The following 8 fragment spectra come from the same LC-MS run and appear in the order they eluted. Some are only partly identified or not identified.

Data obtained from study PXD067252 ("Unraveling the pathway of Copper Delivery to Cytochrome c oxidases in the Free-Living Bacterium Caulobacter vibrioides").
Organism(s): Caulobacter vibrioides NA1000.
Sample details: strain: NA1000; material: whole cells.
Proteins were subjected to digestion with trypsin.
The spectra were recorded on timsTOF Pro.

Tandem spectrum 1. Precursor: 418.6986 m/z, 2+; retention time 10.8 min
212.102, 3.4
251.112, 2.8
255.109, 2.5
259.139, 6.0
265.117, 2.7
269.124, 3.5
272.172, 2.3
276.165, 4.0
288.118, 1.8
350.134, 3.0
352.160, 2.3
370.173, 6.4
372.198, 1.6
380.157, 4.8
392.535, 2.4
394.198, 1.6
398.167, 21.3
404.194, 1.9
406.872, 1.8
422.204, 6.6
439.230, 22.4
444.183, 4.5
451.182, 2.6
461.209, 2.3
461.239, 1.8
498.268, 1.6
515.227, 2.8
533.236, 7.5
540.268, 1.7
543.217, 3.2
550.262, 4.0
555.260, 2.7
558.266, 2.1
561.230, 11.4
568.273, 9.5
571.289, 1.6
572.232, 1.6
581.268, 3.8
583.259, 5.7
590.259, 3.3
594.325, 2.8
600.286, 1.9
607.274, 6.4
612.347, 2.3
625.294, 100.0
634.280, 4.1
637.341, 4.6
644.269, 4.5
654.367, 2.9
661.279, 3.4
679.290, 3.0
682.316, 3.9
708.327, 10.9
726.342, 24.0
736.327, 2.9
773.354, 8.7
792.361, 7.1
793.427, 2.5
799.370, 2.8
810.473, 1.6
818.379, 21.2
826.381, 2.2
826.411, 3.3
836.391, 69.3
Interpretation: QT[Dehydrated]GEYTR [0.65]
Interpreted peaks:
212.102, 3.4 "b2"
251.112, 2.8 "b3-H2O"
255.109, 2.5 "unassigned"
259.139, 6.0 "y2-NH3"
265.117, 2.7 "internal YT"
269.124, 3.5 "b3"
272.172, 2.3 "unassigned"
276.165, 4.0 "y2"
288.118, 1.8 "unassigned"
350.134, 3.0 "internal GEY"
352.160, 2.3 "unassigned"
370.173, 6.4 "a4"
372.198, 1.6 "unassigned"
380.157, 4.8 "b4-H2O"
392.535, 2.4 "unassigned"
394.198, 1.6 "unassigned"
398.167, 21.3 "b4"
404.194, 1.9 "unassigned"
406.872, 1.8 "unassigned"
422.204, 6.6 "y3-NH3"
439.230, 22.4 "y3"
444.183, 4.5 "unassigned"
451.182, 2.6 "internal GEYT"
461.209, 2.3 "unassigned"
461.239, 1.8 "unassigned"
498.268, 1.6 "unassigned"
515.227, 2.8 "unassigned"
533.236, 7.5 "a5"
540.268, 1.7 "unassigned"
543.217, 3.2 "b5-H2O"
550.262, 4.0 "y4-H2O"
555.260, 2.7 "unassigned"
558.266, 2.1 "unassigned"
561.230, 11.4 "b5"
568.273, 9.5 "y4"
571.289, 1.6 "unassigned"
572.232, 1.6 "unassigned"
581.268, 3.8 "unassigned"
583.259, 5.7 "unassigned"
590.259, 3.3 "unassigned"
594.325, 2.8 "unassigned"
600.286, 1.9 "unassigned"
607.274, 6.4 "y5-H2O"
612.347, 2.3 "unassigned"
625.294, 100.0 "y5"
634.280, 4.1 "unassigned"
637.341, 4.6 "unassigned"
644.269, 4.5 "b6-H2O"
654.367, 2.9 "unassigned"
661.279, 3.4 "unassigned"
679.290, 3.0 "unassigned"
682.316, 3.9 "unassigned"
708.327, 10.9 "y6"
726.342, 24.0 "unassigned"
736.327, 2.9 "unassigned"
773.354, 8.7 "unassigned"
792.361, 7.1 "unassigned"
793.427, 2.5 "unassigned"
799.370, 2.8 "unassigned"
810.473, 1.6 "unassigned"
818.379, 21.2 "unassigned"
826.381, 2.2 "unassigned"
826.411, 3.3 "unassigned"
836.391, 69.3 "parent"

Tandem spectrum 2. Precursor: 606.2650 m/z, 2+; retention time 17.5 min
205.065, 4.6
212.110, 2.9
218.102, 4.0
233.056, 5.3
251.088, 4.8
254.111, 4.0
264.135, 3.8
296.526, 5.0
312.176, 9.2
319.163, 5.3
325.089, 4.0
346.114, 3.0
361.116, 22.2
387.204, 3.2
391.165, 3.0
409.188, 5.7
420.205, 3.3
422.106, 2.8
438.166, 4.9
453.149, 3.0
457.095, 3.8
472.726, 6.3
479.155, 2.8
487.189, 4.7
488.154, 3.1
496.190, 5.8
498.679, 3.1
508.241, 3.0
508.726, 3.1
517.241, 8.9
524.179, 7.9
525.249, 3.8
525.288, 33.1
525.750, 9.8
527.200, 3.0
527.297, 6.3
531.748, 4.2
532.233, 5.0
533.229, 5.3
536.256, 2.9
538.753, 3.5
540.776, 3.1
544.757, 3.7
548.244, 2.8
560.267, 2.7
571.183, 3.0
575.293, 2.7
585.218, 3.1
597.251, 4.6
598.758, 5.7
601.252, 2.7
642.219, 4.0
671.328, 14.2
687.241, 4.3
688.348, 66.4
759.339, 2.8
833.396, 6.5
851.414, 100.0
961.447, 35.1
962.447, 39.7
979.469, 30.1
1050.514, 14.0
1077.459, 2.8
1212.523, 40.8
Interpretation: none found

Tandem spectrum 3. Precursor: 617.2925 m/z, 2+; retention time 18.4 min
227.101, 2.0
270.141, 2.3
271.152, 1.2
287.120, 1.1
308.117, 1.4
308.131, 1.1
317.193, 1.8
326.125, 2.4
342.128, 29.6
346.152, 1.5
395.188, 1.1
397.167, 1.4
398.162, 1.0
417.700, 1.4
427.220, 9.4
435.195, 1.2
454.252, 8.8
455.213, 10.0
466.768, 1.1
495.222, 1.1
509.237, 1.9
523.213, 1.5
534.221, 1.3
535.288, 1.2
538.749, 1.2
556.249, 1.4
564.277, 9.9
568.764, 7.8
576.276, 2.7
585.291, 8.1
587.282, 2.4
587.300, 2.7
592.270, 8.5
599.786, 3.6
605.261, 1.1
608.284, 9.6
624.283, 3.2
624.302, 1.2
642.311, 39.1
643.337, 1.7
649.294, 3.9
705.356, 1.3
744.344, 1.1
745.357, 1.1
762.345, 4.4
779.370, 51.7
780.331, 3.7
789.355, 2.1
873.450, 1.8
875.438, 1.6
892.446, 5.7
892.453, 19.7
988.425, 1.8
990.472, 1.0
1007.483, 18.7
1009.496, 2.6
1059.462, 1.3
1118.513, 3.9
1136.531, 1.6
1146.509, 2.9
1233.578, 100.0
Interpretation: PEDIHGMHAAR [0.99]
PTMs: none
Matched intensity: 85%
Cleavages seen: 10 of 10
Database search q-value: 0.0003
Interpreted peaks:
227.101, 2.0 "b2"
270.141, 2.3 "unassigned"
271.152, 1.2 "unassigned"
287.120, 1.1 "unassigned"
308.117, 1.4 "unassigned"
308.131, 1.1 "unassigned"
317.193, 1.8 "y3"
326.125, 2.4 "internal HGM"
342.128, 29.6 "b3"
346.152, 1.5 "unassigned"
395.188, 1.1 "unassigned"
397.167, 1.4 "unassigned"
398.162, 1.0 "unassigned"
417.700, 1.4 "unassigned"
427.220, 9.4 "a4"
435.195, 1.2 "unassigned"
454.252, 8.8 "y4"
455.213, 10.0 "b4"
466.768, 1.1 "unassigned"
495.222, 1.1 "unassigned"
509.237, 1.9 "unassigned"
523.213, 1.5 "unassigned"
534.221, 1.3 "unassigned"
535.288, 1.2 "unassigned"
538.749, 1.2 "unassigned"
556.249, 1.4 "unassigned"
564.277, 9.9 "a5"
568.764, 7.8 "y10²⁺"
576.276, 2.7 "unassigned"
585.291, 8.1 "y5"
587.282, 2.4 "unassigned"
587.300, 2.7 "unassigned"
592.270, 8.5 "b5"
599.786, 3.6 "unassigned"
605.261, 1.1 "unassigned"
608.284, 9.6 "parent-H2O²⁺"
624.283, 3.2 "unassigned"
624.302, 1.2 "unassigned"
642.311, 39.1 "y6"
643.337, 1.7 "unassigned"
649.294, 3.9 "b6"
705.356, 1.3 "unassigned"
744.344, 1.1 "unassigned"
745.357, 1.1 "unassigned"
762.345, 4.4 "y7-NH3"
779.370, 51.7 "y7"
780.331, 3.7 "b7"
789.355, 2.1 "unassigned"
873.450, 1.8 "unassigned"
875.438, 1.6 "unassigned"
892.446, 5.7 "unassigned"
892.453, 19.7 "y8"
988.425, 1.8 "b9"
990.472, 1.0 "unassigned"
1007.483, 18.7 "y9"
1009.496, 2.6 "unassigned"
1059.462, 1.3 "b10"
1118.513, 3.9 "y10-H2O"
1136.531, 1.6 "y10"
1146.509, 2.9 "unassigned"
1233.578, 100.0 "parent"

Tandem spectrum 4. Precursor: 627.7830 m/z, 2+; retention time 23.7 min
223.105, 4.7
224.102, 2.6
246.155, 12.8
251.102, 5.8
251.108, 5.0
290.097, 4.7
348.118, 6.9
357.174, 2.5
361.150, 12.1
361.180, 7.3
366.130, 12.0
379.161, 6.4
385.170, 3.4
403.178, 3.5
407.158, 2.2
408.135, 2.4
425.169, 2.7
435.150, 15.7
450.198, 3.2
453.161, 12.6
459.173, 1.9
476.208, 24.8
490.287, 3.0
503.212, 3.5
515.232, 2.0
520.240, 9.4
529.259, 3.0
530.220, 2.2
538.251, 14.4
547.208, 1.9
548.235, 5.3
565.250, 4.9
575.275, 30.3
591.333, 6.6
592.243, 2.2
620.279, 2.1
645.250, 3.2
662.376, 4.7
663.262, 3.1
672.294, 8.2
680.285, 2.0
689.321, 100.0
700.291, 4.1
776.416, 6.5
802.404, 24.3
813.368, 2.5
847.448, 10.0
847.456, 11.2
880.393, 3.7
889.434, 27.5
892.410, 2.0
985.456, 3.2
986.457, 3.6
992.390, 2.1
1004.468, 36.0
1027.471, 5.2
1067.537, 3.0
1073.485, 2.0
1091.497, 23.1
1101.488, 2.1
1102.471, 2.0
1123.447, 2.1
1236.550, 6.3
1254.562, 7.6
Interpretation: YSDSINVDDAR [0.99]
PTMs: none
Matched intensity: 69%
Cleavages seen: 9 of 10
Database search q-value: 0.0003
Interpreted peaks:
223.105, 4.7 "a2"
224.102, 2.6 "unassigned"
246.155, 12.8 "y2"
251.102, 5.8 "b2"
251.108, 5.0 "unassigned"
290.097, 4.7 "internal SDS"
348.118, 6.9 "b3-H2O"
357.174, 2.5 "unassigned"
361.150, 12.1 "unassigned"
361.180, 7.3 "y3"
366.130, 12.0 "b3"
379.161, 6.4 "unassigned"
385.170, 3.4 "unassigned"
403.178, 3.5 "unassigned"
407.158, 2.2 "unassigned"
408.135, 2.4 "unassigned"
425.169, 2.7 "a4"
435.150, 15.7 "b4-H2O"
450.198, 3.2 "unassigned"
453.161, 12.6 "b4"
459.173, 1.9 "unassigned"
476.208, 24.8 "y4"
490.287, 3.0 "unassigned"
503.212, 3.5 "unassigned"
515.232, 2.0 "unassigned"
520.240, 9.4 "unassigned"
529.259, 3.0 "unassigned"
530.220, 2.2 "unassigned"
538.251, 14.4 "unassigned"
547.208, 1.9 "unassigned"
548.235, 5.3 "b5-H2O"
565.250, 4.9 "unassigned"
575.275, 30.3 "y5"
591.333, 6.6 "unassigned"
592.243, 2.2 "unassigned"
620.279, 2.1 "unassigned"
645.250, 3.2 "unassigned"
662.376, 4.7 "unassigned"
663.262, 3.1 "b6-NH3"
672.294, 8.2 "y6-NH3"
680.285, 2.0 "b6"
689.321, 100.0 "y6"
700.291, 4.1 "unassigned"
776.416, 6.5 "unassigned"
802.404, 24.3 "y7"
813.368, 2.5 "unassigned"
847.448, 10.0 "unassigned"
847.456, 11.2 "unassigned"
880.393, 3.7 "unassigned"
889.434, 27.5 "y8"
892.410, 2.0 "unassigned"
985.456, 3.2 "unassigned"
986.457, 3.6 "y9-H2O"
992.390, 2.1 "b9-NH3"
1004.468, 36.0 "y9"
1027.471, 5.2 "unassigned"
1067.537, 3.0 "unassigned"
1073.485, 2.0 "y10-H2O"
1091.497, 23.1 "y10"
1101.488, 2.1 "unassigned"
1102.471, 2.0 "unassigned"
1123.447, 2.1 "unassigned"
1236.550, 6.3 "unassigned"
1254.562, 7.6 "parent"

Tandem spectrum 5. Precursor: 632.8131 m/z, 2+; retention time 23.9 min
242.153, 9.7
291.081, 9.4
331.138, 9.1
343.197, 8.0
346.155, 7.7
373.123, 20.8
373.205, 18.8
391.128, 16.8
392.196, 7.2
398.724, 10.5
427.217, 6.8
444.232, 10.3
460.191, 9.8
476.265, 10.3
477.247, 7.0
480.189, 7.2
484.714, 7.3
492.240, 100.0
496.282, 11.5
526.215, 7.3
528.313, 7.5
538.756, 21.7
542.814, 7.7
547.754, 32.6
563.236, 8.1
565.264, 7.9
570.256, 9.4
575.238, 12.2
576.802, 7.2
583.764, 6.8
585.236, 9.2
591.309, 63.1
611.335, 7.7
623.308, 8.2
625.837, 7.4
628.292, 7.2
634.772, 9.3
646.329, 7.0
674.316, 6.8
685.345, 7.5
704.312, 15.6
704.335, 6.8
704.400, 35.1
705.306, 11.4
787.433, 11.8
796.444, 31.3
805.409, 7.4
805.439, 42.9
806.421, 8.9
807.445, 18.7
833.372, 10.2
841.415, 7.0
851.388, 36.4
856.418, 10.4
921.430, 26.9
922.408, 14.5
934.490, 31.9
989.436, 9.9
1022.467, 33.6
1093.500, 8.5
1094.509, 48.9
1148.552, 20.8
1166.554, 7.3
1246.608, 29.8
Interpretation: VAC[Carbamidomethyl]ETLVTTN[Deamidated]R [0.90]
PTMs: carbamidomethylation on C3 and deamidation on N10
Matched intensity: 43%
Cleavages seen: 6 of 10
Interpreted peaks:
242.153, 9.7 "unassigned"
291.081, 9.4 "unassigned"
331.138, 9.1 "b3"
343.197, 8.0 "unassigned"
346.155, 7.7 "unassigned"
373.123, 20.8 "unassigned"
373.205, 18.8 "unassigned"
391.128, 16.8 "internal C[Carbamidomethyl]ET"
392.196, 7.2 "unassigned"
398.724, 10.5 "unassigned"
427.217, 6.8 "unassigned"
444.232, 10.3 "unassigned"
460.191, 9.8 "b4"
476.265, 10.3 "unassigned"
477.247, 7.0 "unassigned"
480.189, 7.2 "unassigned"
484.714, 7.3 "unassigned"
492.240, 100.0 "y4"
496.282, 11.5 "unassigned"
526.215, 7.3 "unassigned"
528.313, 7.5 "unassigned"
538.756, 21.7 "y9-H2O²⁺"
542.814, 7.7 "unassigned"
547.754, 32.6 "y9²⁺"
563.236, 8.1 "unassigned"
565.264, 7.9 "unassigned"
570.256, 9.4 "unassigned"
575.238, 12.2 "unassigned"
576.802, 7.2 "unassigned"
583.764, 6.8 "unassigned"
585.236, 9.2 "unassigned"
591.309, 63.1 "y5"
611.335, 7.7 "unassigned"
623.308, 8.2 "unassigned"
625.837, 7.4 "unassigned"
628.292, 7.2 "unassigned"
634.772, 9.3 "unassigned"
646.329, 7.0 "unassigned"
674.316, 6.8 "b6"
685.345, 7.5 "unassigned"
704.312, 15.6 "unassigned"
704.335, 6.8 "unassigned"
704.400, 35.1 "y6"
705.306, 11.4 "unassigned"
787.433, 11.8 "y7-H2O"
796.444, 31.3 "unassigned"
805.409, 7.4 "unassigned"
805.439, 42.9 "y7"
806.421, 8.9 "unassigned"
807.445, 18.7 "unassigned"
833.372, 10.2 "unassigned"
841.415, 7.0 "unassigned"
851.388, 36.4 "unassigned"
856.418, 10.4 "b8-H2O"
921.430, 26.9 "unassigned"
922.408, 14.5 "unassigned"
934.490, 31.9 "y8"
989.436, 9.9 "unassigned"
1022.467, 33.6 "unassigned"
1093.500, 8.5 "unassigned"
1094.509, 48.9 "y9"
1148.552, 20.8 "unassigned"
1166.554, 7.3 "unassigned"
1246.608, 29.8 "unassigned"

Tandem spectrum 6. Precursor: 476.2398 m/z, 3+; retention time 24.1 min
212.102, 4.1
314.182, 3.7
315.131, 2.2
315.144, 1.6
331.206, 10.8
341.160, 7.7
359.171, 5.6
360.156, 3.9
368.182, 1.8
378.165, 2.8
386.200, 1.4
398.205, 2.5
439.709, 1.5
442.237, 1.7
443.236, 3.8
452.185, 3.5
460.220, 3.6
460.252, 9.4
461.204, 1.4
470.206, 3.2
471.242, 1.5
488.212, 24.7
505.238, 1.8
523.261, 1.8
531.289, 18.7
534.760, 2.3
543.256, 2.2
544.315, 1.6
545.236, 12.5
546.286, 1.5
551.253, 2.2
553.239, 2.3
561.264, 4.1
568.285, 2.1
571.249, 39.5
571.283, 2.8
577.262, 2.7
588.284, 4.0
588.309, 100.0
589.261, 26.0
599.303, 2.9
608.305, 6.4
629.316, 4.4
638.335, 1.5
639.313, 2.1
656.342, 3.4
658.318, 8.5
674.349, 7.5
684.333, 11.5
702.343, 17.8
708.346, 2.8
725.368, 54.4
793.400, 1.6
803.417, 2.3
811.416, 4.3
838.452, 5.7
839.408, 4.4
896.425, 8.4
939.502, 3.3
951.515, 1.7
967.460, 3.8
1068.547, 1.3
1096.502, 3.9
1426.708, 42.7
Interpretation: QT[Dehydrated]FETLHGAEGVR [0.75]; QTFE[Dehydrated]TLHGAEGVR [0.10]
Interpreted peaks (first sequence):
212.102, 4.1 "b2"
314.182, 3.7 "y3-NH3"
315.131, 2.2 "internal GAEG"
315.144, 1.6 "unassigned"
331.206, 10.8 "y3"
341.160, 7.7 "b3-H2O"
359.171, 5.6 "b3"
360.156, 3.9 "internal T[Dehydrated]FE"
368.182, 1.8 "unassigned"
378.165, 2.8 "internal FET"
386.200, 1.4 "unassigned"
398.205, 2.5 "unassigned"
439.709, 1.5 "b8-H2O²⁺"
442.237, 1.7 "y4-H2O"
443.236, 3.8 "unassigned"
452.185, 3.5 "unassigned"
460.220, 3.6 "a4"
460.252, 9.4 "y4"
461.204, 1.4 "internal T[Dehydrated]FET"
470.206, 3.2 "b4-H2O"
471.242, 1.5 "unassigned"
488.212, 24.7 "b4"
505.238, 1.8 "unassigned"
523.261, 1.8 "unassigned"
531.289, 18.7 "y5"
534.760, 2.3 "unassigned"
543.256, 2.2 "unassigned"
544.315, 1.6 "unassigned"
545.236, 12.5 "unassigned"
546.286, 1.5 "unassigned"
551.253, 2.2 "unassigned"
553.239, 2.3 "unassigned"
561.264, 4.1 "a5"
568.285, 2.1 "unassigned"
571.249, 39.5 "b5-H2O"
571.283, 2.8 "y6-NH3"
577.262, 2.7 "b11²⁺"
588.284, 4.0 "unassigned"
588.309, 100.0 "y6"
589.261, 26.0 "b5"
599.303, 2.9 "y11-H2O²⁺"
608.305, 6.4 "y11²⁺"
629.316, 4.4 "unassigned"
638.335, 1.5 "unassigned"
639.313, 2.1 "unassigned"
656.342, 3.4 "unassigned"
658.318, 8.5 "unassigned"
674.349, 7.5 "a6"
684.333, 11.5 "b6-H2O"
702.343, 17.8 "b6"
708.346, 2.8 "y7-NH3"
725.368, 54.4 "y7"
793.400, 1.6 "unassigned"
803.417, 2.3 "unassigned"
811.416, 4.3 "unassigned"
838.452, 5.7 "y8"
839.408, 4.4 "b7"
896.425, 8.4 "b8"
939.502, 3.3 "y9"
951.515, 1.7 "unassigned"
967.460, 3.8 "b9"
1068.547, 1.3 "y10"
1096.502, 3.9 "b10"
1426.708, 42.7 "parent"

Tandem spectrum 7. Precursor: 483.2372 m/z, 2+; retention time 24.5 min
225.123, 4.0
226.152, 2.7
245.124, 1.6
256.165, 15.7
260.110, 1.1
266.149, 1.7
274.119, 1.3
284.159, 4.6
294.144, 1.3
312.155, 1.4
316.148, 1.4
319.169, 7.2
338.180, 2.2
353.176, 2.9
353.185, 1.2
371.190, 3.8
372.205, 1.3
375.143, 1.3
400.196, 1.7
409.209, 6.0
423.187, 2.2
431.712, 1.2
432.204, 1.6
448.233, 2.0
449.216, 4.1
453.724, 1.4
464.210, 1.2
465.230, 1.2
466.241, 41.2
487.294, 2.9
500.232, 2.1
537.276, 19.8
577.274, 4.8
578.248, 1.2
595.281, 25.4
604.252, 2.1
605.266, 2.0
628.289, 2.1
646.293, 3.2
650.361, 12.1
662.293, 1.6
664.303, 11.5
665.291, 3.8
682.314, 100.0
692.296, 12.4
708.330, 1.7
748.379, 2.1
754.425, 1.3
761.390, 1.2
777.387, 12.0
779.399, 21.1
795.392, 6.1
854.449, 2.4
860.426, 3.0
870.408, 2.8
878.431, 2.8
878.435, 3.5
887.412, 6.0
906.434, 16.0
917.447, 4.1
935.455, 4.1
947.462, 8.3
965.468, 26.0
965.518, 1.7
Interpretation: ST[Dehydrated]LSEFGSR [0.75]; S[Dehydrated]TLSEFGSR [0.10]
Interpreted peaks (first sequence):
225.123, 4.0 "unassigned"
226.152, 2.7 "unassigned"
245.124, 1.6 "y2-NH3"
256.165, 15.7 "a3"
260.110, 1.1 "unassigned"
266.149, 1.7 "b3-H2O"
274.119, 1.3 "unassigned"
284.159, 4.6 "b3"
294.144, 1.3 "unassigned"
312.155, 1.4 "unassigned"
316.148, 1.4 "unassigned"
319.169, 7.2 "y3"
338.180, 2.2 "unassigned"
353.176, 2.9 "unassigned"
353.185, 1.2 "b4-H2O"
371.190, 3.8 "b4"
372.205, 1.3 "unassigned"
375.143, 1.3 "unassigned"
400.196, 1.7 "unassigned"
409.209, 6.0 "unassigned"
423.187, 2.2 "unassigned"
431.712, 1.2 "unassigned"
432.204, 1.6 "unassigned"
448.233, 2.0 "y4-H2O"
449.216, 4.1 "y4-NH3"
453.724, 1.4 "unassigned"
464.210, 1.2 "unassigned"
465.230, 1.2 "unassigned"
466.241, 41.2 "y4"
487.294, 2.9 "unassigned"
500.232, 2.1 "b5"
537.276, 19.8 "unassigned"
577.274, 4.8 "y5-H2O"
578.248, 1.2 "y5-NH3"
595.281, 25.4 "y5"
604.252, 2.1 "unassigned"
605.266, 2.0 "unassigned"
628.289, 2.1 "unassigned"
646.293, 3.2 "unassigned"
650.361, 12.1 "unassigned"
662.293, 1.6 "unassigned"
664.303, 11.5 "y6-H2O"
665.291, 3.8 "y6-NH3"
682.314, 100.0 "y6"
692.296, 12.4 "unassigned"
708.330, 1.7 "unassigned"
748.379, 2.1 "unassigned"
754.425, 1.3 "unassigned"
761.390, 1.2 "unassigned"
777.387, 12.0 "y7-H2O"
779.399, 21.1 "unassigned"
795.392, 6.1 "y7"
854.449, 2.4 "unassigned"
860.426, 3.0 "y8-H2O"
870.408, 2.8 "unassigned"
878.431, 2.8 "unassigned"
878.435, 3.5 "y8"
887.412, 6.0 "unassigned"
906.434, 16.0 "unassigned"
917.447, 4.1 "unassigned"
935.455, 4.1 "unassigned"
947.462, 8.3 "unassigned"
965.468, 26.0 "parent"
965.518, 1.7 "unassigned"

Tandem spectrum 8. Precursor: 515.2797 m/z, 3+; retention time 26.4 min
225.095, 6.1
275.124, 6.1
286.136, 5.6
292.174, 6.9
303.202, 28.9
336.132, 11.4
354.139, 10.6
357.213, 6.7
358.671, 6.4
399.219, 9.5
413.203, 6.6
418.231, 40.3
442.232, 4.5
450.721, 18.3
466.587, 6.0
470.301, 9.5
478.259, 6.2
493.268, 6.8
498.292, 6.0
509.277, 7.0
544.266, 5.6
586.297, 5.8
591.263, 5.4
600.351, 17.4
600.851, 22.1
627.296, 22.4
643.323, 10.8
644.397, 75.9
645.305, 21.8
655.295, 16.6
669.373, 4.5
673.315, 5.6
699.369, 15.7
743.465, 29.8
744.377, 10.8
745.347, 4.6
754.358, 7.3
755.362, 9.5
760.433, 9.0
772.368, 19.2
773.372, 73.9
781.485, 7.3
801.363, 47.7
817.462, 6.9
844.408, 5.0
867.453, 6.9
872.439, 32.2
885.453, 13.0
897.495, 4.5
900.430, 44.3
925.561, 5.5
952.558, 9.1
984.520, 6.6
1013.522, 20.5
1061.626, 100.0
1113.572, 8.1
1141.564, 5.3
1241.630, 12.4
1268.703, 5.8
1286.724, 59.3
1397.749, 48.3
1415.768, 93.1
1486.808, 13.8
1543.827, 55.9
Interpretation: GAESHHT[Dehydrated]VVLIDGVK [0.85]
PTMs: dehydration on T7
Matched intensity: 66%
Cleavages seen: 11 of 14
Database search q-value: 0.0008
Interpreted peaks:
225.095, 6.1 "unassigned"
275.124, 6.1 "internal HH"
286.136, 5.6 "unassigned"
292.174, 6.9 "unassigned"
303.202, 28.9 "y3"
336.132, 11.4 "internal ESH-H2O"
354.139, 10.6 "internal ESH"
357.213, 6.7 "unassigned"
358.671, 6.4 "unassigned"
399.219, 9.5 "unassigned"
413.203, 6.6 "unassigned"
418.231, 40.3 "y4"
442.232, 4.5 "unassigned"
450.721, 18.3 "b9²⁺"
466.587, 6.0 "unassigned"
470.301, 9.5 "unassigned"
478.259, 6.2 "unassigned"
493.268, 6.8 "unassigned"
498.292, 6.0 "unassigned"
509.277, 7.0 "parent-H2O³⁺"
544.266, 5.6 "unassigned"
586.297, 5.8 "unassigned"
591.263, 5.4 "unassigned"
600.351, 17.4 "y11²⁺"
600.851, 22.1 "y11²⁺ M+1"
627.296, 22.4 "unassigned"
643.323, 10.8 "unassigned"
644.397, 75.9 "y6"
645.305, 21.8 "unassigned"
655.295, 16.6 "unassigned"
669.373, 4.5 "unassigned"
673.315, 5.6 "unassigned"
699.369, 15.7 "b14²⁺"
743.465, 29.8 "y7"
744.377, 10.8 "unassigned"
745.347, 4.6 "unassigned"
754.358, 7.3 "unassigned"
755.362, 9.5 "unassigned"
760.433, 9.0 "unassigned"
772.368, 19.2 "unassigned"
773.372, 73.9 "a8"
781.485, 7.3 "unassigned"
801.363, 47.7 "b8"
817.462, 6.9 "unassigned"
844.408, 5.0 "unassigned"
867.453, 6.9 "unassigned"
872.439, 32.2 "a9"
885.453, 13.0 "unassigned"
897.495, 4.5 "unassigned"
900.430, 44.3 "b9"
925.561, 5.5 "y9"
952.558, 9.1 "unassigned"
984.520, 6.6 "unassigned"
1013.522, 20.5 "b10"
1061.626, 100.0 "unassigned"
1113.572, 8.1 "unassigned"
1141.564, 5.3 "unassigned"
1241.630, 12.4 "b12"
1268.703, 5.8 "y12-H2O"
1286.724, 59.3 "y12"
1397.749, 48.3 "y13-H2O"
1415.768, 93.1 "y13"
1486.808, 13.8 "y14"
1543.827, 55.9 "parent"